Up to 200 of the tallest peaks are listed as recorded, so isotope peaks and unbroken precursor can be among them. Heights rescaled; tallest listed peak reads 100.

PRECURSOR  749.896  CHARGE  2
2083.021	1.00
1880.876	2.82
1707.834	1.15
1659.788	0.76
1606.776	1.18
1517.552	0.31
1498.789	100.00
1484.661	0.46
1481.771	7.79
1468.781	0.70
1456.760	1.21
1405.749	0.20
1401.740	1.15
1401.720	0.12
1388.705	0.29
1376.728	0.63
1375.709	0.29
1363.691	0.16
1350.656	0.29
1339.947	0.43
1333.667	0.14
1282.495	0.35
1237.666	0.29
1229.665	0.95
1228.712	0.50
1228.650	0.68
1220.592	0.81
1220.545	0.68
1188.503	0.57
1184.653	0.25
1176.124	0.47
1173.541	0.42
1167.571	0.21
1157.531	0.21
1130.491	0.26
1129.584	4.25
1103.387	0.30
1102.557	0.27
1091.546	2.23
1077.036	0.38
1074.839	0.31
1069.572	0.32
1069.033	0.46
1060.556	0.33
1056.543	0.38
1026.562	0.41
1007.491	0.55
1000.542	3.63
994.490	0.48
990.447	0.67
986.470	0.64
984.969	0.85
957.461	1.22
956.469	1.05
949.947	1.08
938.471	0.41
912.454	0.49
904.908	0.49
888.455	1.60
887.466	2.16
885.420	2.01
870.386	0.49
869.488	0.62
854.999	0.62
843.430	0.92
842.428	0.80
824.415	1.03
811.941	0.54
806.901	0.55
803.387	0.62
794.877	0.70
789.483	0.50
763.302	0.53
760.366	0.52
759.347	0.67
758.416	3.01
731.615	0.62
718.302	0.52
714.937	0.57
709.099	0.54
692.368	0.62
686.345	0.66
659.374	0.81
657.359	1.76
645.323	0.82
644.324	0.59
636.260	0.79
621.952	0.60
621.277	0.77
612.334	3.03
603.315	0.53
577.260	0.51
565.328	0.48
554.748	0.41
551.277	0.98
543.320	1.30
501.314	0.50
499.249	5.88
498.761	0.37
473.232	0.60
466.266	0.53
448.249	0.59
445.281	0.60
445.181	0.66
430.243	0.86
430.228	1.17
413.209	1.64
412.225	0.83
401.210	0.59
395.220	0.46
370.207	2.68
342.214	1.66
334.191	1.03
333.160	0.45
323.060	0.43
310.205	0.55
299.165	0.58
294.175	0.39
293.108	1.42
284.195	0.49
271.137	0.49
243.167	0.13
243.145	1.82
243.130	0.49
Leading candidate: (+26)-PFVELETNLPASR 80%; another sequence or form 20%
Precursor neutral mass: 1497.777 Da
Annotated peaks:
| m/z | ion |
|---|---|
| 1498.79 | p+ |
| 499.25 | b4+ |
| 1129.58 | y10+ |
| 1000.54 | y9+ |
| 612.33 | b5+ |
| 758.42 | y7+ |
| 370.21 | b3+ |
| 887.47 | y8+ |
| 243.15 | a2+ |
| 657.36 | y6+ |
| 342.21 | a3+ |
| 413.21 | y4-NH3+ |
| 543.32 | y5+ |
| 956.47 | b8+ |
| 824.42 | b7-H2O+ |
| 430.24 | y4+ |
| 412.23 | y4-H2O+ |
| 1220.59 | b11-NH3+ |
| 842.43 | b7+ |
| 1228.65 | y11+ |
| 938.47 | b8-H2O+ |
| 1069.57 | b9+ |
| 1375.71 | y12+ |

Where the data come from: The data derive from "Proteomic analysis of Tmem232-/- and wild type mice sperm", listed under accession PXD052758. Sampled organism(s): Mus musculus. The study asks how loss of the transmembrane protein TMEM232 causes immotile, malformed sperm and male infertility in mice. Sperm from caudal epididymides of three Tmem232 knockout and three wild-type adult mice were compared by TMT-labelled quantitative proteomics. Recorded for this sample: material: sperm from caudal epididymis; time: 8 weeks old; multiplexed genotypes: Tmem232 knockout and wild type. For digestion, trypsin was used. The instrument used was timsTOF Pro. Where isotope peaks gave a fragment's charge, it was converted to its singly charged m/z.